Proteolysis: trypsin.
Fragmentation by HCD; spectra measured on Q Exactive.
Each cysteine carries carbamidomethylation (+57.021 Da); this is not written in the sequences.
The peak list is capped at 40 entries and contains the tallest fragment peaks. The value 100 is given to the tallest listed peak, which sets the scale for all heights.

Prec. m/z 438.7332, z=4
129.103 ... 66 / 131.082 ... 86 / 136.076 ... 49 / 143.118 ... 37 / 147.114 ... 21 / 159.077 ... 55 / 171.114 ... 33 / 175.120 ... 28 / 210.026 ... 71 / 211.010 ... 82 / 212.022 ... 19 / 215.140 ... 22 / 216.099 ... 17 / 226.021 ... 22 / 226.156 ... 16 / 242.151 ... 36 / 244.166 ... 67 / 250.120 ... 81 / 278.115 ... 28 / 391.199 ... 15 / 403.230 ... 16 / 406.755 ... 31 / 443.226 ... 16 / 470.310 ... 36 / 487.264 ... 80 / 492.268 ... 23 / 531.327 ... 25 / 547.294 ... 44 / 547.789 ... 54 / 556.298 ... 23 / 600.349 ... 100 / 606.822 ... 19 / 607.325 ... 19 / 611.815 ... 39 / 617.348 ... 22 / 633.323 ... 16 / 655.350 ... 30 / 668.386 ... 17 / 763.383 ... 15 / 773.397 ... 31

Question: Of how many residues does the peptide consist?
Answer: Residues: 16.

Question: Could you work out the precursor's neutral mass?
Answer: A neutral mass of 1750.904 Da follows from (m/z − 1.00728) × 4.

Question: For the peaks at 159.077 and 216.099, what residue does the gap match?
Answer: The residue mass of glycine (G) is 57.021, which matches the gap of 57.022.

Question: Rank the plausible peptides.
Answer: SAGLNPTQSEVHKVER
Match confidence: almost certain

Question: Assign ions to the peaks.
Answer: 131.082 (a2), 159.077 (b2), 175.120 (y1), 216.099 (b3), 242.151 (AGL internal), 403.230 (y3), 443.226 (b5), 492.268 (y8++), 531.327 (y4), 547.294 (y9-H2O++), 547.789 (y9-NH3++), 556.298 (y9++), 606.822 (y10++), 607.325 (y10++ isotope), 655.350 (y11++), 668.386 (y5)

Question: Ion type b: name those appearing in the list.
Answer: b2, b3 and b5.

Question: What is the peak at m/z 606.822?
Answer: It is y10++ at m/z 606.822: the last 10 residues (TQSEVHKVER), charge 2+.